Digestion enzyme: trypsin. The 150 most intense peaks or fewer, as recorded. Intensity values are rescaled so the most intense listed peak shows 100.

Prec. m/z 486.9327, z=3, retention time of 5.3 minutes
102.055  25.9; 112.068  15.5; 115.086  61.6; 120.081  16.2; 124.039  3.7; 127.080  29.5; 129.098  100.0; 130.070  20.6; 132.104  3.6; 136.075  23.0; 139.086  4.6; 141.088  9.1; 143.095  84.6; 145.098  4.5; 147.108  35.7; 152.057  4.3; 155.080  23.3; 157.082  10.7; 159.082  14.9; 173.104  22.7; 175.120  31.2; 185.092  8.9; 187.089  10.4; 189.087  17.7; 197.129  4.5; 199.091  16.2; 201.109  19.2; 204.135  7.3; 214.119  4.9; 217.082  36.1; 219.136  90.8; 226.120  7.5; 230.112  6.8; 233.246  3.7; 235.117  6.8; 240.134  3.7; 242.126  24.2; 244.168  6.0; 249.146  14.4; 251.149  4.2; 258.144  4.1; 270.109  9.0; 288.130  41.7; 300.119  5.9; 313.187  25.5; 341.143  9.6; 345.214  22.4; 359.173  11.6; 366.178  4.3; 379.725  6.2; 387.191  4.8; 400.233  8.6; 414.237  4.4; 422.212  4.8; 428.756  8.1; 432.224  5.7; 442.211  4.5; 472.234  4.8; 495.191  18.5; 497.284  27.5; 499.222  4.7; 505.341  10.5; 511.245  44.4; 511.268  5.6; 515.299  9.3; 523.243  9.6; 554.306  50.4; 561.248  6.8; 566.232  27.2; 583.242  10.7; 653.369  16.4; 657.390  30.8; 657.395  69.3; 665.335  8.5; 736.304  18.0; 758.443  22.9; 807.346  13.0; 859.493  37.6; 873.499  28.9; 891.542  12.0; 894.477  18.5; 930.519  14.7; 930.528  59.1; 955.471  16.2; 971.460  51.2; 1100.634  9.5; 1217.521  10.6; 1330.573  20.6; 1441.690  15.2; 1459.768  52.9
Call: AASEAVATTPSKPTK (secure, 99%)
Modifications: none
Monoisotopic mass: 1457.7726 Da
Precursor error: +2.5 ppm
Intensity explained: 21%
Bond coverage: 8 of 14
Residues the ladder does not order: A1-S3, P10-K12, P13-K15
Peaks accounted for: 102.055 is immonium E; 115.086 is a2; 230.112 is b3; 313.187 is internal PSK; 341.143 is b4-18; 345.214 is y3; 379.725 is y7(2+); 387.191 is internal SEAV; 414.237 is internal TPSK; 515.299 is y10(2+); 657.395 is y6; 758.443 is y7; 859.493 is y8; 930.528 is y9; 1100.634 is y11